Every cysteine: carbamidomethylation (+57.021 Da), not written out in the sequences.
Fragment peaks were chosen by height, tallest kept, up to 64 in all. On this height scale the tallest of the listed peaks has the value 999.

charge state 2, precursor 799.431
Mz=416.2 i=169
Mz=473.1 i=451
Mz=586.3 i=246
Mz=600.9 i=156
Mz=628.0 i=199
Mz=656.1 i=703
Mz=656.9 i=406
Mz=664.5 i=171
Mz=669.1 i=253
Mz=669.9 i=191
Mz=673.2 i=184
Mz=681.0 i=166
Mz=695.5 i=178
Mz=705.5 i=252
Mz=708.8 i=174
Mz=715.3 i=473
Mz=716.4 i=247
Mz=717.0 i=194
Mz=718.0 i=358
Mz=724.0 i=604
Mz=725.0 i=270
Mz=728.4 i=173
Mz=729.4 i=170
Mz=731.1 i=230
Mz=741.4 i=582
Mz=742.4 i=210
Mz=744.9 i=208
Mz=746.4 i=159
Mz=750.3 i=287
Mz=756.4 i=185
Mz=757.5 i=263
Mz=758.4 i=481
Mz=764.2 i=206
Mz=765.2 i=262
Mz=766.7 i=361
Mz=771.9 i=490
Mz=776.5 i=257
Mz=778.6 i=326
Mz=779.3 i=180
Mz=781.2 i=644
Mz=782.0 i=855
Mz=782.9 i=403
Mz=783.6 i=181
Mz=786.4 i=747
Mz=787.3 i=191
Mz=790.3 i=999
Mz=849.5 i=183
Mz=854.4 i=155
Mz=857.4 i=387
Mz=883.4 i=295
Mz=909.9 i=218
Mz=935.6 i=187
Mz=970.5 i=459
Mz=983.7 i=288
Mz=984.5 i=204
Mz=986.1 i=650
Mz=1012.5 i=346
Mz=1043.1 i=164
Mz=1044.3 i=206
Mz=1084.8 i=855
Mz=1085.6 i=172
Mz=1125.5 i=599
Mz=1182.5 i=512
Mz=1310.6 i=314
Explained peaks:
416.2: y3 +QLR
473.1: y4 +G
586.3: y5 +L
715.3: y6 +E
786.4: y7 +A
857.4: y8 +A
970.5: y9 +L
741.4: b7
883.4: b9 +AA
1012.5: b10 +E
1125.5: b11 +L
1182.5: b12 +G
1310.6: b13 +Q
790.3: precursor-H2O++
716.4: y6 M+1
742.4: b7 M+1
787.3: y7 M+1
Best candidate: AQEEAVLAAELGQLR (confidence 99%)
Calculated mass: 1596.8471 Da
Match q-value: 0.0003

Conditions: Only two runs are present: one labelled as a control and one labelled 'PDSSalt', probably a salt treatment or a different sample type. Digestion: trypsin. Frag. method: CID. Fragment tolerance: 0.5 m/z.